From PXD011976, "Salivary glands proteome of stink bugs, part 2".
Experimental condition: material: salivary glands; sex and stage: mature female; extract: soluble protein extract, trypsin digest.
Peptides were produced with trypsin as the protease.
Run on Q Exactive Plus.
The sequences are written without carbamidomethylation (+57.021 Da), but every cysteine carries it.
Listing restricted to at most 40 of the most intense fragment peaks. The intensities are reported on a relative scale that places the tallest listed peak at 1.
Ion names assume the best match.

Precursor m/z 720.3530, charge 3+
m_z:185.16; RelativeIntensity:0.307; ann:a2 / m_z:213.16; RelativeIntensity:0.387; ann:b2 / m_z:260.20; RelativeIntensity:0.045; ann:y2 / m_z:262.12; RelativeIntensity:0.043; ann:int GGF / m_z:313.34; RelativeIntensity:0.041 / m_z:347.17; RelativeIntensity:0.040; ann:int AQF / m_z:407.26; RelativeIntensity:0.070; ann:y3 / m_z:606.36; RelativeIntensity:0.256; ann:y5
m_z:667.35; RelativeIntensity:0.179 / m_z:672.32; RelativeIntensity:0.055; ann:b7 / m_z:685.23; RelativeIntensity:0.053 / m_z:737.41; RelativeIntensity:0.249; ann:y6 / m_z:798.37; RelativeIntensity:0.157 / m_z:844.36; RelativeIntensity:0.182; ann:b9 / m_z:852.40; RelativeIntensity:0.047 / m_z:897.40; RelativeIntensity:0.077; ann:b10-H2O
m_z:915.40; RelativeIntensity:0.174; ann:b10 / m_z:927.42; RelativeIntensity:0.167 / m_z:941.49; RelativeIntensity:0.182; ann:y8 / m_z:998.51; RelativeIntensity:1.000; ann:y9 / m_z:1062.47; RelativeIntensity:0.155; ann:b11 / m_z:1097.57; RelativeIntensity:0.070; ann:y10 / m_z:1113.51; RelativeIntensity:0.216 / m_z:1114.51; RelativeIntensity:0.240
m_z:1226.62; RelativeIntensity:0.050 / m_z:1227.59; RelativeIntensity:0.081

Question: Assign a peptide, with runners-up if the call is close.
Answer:
1. IVDTN[Deamidated]GAGDAFVGGFMAQFIK | 90%

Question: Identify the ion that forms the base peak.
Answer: The peak at m/z 998.51 is the ion y9, which here means the last 9 residues (GGFMAQFIK), charge 1+.